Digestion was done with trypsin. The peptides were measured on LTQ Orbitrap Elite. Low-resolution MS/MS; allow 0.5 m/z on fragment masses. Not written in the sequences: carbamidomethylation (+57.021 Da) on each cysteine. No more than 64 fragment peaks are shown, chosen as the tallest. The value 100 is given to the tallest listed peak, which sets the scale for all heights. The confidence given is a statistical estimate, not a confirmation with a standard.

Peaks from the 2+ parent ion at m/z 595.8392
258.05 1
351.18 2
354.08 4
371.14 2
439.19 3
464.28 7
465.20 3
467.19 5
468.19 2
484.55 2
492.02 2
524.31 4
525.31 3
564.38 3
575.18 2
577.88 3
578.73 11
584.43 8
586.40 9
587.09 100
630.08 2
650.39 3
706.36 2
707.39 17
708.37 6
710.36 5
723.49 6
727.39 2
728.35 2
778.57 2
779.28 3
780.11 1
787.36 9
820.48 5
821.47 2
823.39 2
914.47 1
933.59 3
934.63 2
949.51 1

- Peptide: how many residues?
  A total of 10 residues.

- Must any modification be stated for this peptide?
  Yes, the peptide bears a SILAC label on K10.

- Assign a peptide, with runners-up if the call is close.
  QELLGWLAEK(+4)
Confidence: 99%

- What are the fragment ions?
    351.18 y3
  464.28 y4
  650.39 y5
  707.39 y6
  820.48 y7
  933.59 y8
  727.39 b6
  354.08 b3-NH3
  467.19 b4-NH3
  524.31 b5-NH3
  710.36 b6-NH3
  587.09 precursor-H2O²⁺
  465.20 y4+i
  468.19 b4-NH3+i
  708.37 y6+i
  821.47 y7+i
  934.63 y8+i

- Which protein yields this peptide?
  Cytoskeleton-associated protein 5 (CKAP5, Q14008), residues 996 to 1005.

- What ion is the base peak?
  That's precursor-H2O²⁺ at m/z 587.09, in other words the whole peptide after loss of water.

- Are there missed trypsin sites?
  Zero.

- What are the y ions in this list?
  y3, y4, y5, y6, y7 and y8.